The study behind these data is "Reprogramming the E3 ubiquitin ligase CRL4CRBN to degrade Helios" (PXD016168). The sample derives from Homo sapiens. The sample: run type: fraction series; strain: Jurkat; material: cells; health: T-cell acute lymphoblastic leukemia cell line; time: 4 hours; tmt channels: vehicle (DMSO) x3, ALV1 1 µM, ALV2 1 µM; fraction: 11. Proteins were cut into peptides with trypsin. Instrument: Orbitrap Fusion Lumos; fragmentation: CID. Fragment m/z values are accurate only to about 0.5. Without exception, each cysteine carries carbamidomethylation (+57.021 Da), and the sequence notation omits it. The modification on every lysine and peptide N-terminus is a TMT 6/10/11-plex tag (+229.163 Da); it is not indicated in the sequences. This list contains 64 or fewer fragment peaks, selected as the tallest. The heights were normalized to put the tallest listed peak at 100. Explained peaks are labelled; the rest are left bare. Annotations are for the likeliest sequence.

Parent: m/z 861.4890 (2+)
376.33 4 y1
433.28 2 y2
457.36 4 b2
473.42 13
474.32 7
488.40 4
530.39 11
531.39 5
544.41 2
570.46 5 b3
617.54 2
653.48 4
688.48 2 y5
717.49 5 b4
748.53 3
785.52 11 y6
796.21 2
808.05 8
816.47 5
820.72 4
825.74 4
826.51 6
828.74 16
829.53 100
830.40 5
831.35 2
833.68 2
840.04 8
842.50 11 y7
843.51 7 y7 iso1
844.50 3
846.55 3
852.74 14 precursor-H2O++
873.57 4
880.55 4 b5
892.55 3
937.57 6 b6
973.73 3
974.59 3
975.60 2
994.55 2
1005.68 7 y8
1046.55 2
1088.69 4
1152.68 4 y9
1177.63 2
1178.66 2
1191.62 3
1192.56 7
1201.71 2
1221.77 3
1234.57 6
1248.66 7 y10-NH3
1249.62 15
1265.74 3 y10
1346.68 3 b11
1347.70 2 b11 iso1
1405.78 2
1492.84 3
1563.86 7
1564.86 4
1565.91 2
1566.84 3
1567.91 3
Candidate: NILM[Oxidation]YGPPGTGK
Estimated probability: 0.99
PTMs: oxidation on M4
Monoisotopic mass: 1720.9588 Da
Precursor mass error: +2.7 ppm
Bond coverage: 8 of 11
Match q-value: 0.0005
From protein: ATPase family AAA domain-containing protein 3A (ATAD3A, Q9NVI7)
Position in protein: 347-358
Measured neutral mass: 1720.963 Da